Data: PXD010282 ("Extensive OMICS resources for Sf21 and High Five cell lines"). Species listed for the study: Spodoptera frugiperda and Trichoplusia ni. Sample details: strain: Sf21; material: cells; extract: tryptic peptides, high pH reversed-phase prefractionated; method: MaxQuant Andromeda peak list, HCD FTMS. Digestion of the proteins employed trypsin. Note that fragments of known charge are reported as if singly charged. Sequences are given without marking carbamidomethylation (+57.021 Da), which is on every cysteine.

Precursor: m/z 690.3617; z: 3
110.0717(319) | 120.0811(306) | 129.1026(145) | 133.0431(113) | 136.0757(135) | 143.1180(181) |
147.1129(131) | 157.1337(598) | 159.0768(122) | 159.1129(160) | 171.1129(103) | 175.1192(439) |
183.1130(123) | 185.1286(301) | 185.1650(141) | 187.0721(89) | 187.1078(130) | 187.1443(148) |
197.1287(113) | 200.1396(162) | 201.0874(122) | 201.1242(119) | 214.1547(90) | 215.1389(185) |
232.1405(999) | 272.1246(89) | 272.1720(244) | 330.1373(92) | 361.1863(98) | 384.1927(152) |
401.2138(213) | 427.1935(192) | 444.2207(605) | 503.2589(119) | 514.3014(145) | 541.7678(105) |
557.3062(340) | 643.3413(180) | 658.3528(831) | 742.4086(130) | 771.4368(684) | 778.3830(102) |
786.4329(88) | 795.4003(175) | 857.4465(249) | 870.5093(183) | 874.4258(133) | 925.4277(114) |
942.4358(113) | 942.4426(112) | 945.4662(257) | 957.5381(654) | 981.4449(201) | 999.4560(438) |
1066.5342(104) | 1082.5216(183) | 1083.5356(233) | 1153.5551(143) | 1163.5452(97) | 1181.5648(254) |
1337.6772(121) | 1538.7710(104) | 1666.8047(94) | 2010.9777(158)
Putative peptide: QIHTLSDM(+15.99)GISVLTLPDGR (99%)
Explained intensity: 56% | Measured neutral mass: 2068.063 Da | Stretches of unproven order: Q1-D7, P16-D17
Peak identities: y2+ = 232.1405, y6+ = 658.3528, y7+ = 771.4368, y9+ = 957.5381, y4+ = 444.2207, y1+ = 175.1192, b9+ = 999.4560, y5+ = 557.3062, immonium H = 110.0717, b11-H2O+ = 1181.5648, b9-H2O+ = 981.4449, y4-NH3+ = 427.1935, internal TL = 215.1389, y8+ = 870.5093, internal GI-CO = 143.1180, b7+ = 795.4003, internal SV-CO = 159.1129, internal TL-CO = 187.1443, internal SV = 187.1078, internal LS-H2O = 183.1130, internal LS = 201.1242, internal TL-H2O = 197.1287, b8+ = 942.4358, internal GI = 171.1129, y3-NH3+ = 330.1373, a2+ = 214.1547